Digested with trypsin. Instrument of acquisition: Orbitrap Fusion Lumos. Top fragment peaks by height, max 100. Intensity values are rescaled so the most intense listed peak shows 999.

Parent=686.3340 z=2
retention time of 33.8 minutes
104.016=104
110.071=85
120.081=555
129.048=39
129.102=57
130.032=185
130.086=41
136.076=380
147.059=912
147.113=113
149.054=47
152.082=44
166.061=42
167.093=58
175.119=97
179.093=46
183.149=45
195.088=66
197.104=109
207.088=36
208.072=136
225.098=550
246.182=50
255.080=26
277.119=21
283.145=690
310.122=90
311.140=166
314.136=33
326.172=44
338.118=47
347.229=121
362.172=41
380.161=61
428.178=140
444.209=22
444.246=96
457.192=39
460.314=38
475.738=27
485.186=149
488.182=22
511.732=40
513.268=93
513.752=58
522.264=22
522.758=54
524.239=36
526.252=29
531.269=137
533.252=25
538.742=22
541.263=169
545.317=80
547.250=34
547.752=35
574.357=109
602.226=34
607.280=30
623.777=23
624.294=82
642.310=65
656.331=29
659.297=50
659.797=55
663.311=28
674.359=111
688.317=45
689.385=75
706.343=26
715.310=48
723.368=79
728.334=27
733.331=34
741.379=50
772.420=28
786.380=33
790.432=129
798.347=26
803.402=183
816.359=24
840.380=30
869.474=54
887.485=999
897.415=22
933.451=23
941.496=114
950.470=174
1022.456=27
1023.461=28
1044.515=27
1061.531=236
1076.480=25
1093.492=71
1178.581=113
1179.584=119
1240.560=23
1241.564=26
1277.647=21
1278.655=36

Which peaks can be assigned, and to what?
120.081 [imm. F], 129.102 [y1-H2O], 130.086 [y1-NH3], 136.076 [imm. Y], 147.113 [y1], 246.182 [y2], 283.145 [a2], 310.122 [int YC(+71.04)-CO], 311.140 [b2], 314.136 [int PTD], 338.118 [int YC(+71.04)], 347.229 [y3], 428.178 [int PTDN], 444.209 [int TDNI], 444.246 [y8^2], 457.192 [a3], 460.314 [y4], 485.186 [b3], 488.182 [int C(+71.04)PTD], 522.264 [y9-H2O^2], 522.758 [y9-NH3^2], 531.269 [y9^2], 541.263 [int PTDNI], 574.357 [y5], 642.310 [int PTDNIT], 689.385 [y6], 772.420 [y7-H2O], 790.432 [y7], 869.474 [y8-H2O], 887.485 [y8], 1061.531 [y9]

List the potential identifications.
FYC(+71.04)PTDNITVK
Probability: 90%

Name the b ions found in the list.
b2 and b3.